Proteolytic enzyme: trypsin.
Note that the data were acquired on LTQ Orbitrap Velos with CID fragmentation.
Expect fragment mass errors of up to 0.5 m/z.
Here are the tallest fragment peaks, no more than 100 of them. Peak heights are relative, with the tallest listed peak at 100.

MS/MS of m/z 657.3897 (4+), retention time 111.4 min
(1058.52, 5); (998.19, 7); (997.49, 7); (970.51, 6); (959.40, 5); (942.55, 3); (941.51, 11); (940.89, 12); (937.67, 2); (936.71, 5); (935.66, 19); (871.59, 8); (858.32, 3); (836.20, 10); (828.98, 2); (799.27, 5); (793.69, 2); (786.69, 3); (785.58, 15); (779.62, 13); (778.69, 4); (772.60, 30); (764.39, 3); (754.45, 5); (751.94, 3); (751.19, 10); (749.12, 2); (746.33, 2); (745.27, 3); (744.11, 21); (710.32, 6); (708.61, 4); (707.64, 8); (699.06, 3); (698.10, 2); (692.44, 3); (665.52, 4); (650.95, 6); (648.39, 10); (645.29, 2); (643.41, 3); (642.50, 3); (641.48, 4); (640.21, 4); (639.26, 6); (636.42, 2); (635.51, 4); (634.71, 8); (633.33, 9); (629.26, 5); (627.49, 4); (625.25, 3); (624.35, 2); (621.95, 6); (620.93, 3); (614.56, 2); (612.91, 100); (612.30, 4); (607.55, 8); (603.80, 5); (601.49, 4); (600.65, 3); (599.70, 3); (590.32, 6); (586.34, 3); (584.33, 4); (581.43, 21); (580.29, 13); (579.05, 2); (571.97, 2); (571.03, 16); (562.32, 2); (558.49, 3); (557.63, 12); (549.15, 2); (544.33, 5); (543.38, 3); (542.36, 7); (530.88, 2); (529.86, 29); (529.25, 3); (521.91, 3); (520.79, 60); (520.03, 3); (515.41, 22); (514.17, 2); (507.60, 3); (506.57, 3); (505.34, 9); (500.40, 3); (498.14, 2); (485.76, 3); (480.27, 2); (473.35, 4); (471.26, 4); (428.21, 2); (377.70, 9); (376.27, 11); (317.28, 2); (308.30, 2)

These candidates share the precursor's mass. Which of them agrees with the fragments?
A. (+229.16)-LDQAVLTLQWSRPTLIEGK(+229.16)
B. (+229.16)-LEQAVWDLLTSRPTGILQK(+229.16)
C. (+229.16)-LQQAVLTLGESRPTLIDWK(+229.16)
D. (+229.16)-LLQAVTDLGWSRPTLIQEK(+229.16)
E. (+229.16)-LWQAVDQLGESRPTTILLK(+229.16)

(+229.16)-LLQAVTDLGWSRPTLIQEK(+229.16) (D). Number of matched b and y ions: 11 for A, 8 for B, 5 for C, 20 for D and 11 for E.

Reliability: 99%
Labelled peaks:
y1+: 376.27
y2+: 505.34
y3+: 633.33
y8++: 607.55
y10++: 744.11
y11++: 772.60
y11+++: 515.41
b3+: 584.33
b5+: 754.45
b7+: 970.51
b9++: 571.03
b11++: 707.64
b12++: 785.58
b15++: 940.89